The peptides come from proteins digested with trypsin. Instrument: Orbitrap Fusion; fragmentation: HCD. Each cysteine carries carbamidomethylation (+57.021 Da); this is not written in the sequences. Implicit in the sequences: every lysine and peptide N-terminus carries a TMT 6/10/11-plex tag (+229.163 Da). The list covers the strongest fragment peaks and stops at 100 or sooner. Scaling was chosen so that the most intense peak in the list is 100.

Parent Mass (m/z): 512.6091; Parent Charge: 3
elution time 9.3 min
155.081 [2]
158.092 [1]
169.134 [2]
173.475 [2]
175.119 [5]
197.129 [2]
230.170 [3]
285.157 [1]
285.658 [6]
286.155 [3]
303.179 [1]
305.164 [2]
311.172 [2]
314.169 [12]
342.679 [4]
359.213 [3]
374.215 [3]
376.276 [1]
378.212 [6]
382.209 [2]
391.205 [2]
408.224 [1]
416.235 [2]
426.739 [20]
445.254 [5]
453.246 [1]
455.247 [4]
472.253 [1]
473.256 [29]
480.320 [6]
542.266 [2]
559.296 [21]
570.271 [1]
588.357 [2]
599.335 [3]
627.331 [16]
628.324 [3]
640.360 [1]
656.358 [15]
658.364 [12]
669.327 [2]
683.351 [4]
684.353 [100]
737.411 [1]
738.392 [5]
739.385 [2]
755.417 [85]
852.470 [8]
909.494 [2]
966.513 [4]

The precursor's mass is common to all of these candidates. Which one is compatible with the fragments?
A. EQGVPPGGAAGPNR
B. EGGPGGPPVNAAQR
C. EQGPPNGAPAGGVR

It's B: EGGPGGPPVNAAQR.

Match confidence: high
Assignments: 175.119 is y1+; 303.179 is y2+; 374.215 is y3+; 445.254 is y4+; 559.296 is y5+; 658.364 is y6+; 755.417 is y7+; 378.212 is y7++; 852.470 is y8+; 426.739 is y8++; 909.494 is y9+; 455.247 is y9++; 966.513 is y10+; 359.213 is b1+; 416.235 is b2+; 473.256 is b3+; 627.331 is b5+; 684.353 is b6+; 158.092 is y1-NH3+; 542.266 is y5-NH3+; 738.392 is y7-NH3+; 599.335 is a5+; 656.358 is a6+; 155.081 is GP internal; 169.134 is PV-CO internal; 197.129 is PV internal; 285.157 is VNA internal; 311.172 is PVN internal; 382.209 is PVNA internal; 408.224 is PPVN internal; 453.246 is PVNAA internal; 230.170 is cleaved tag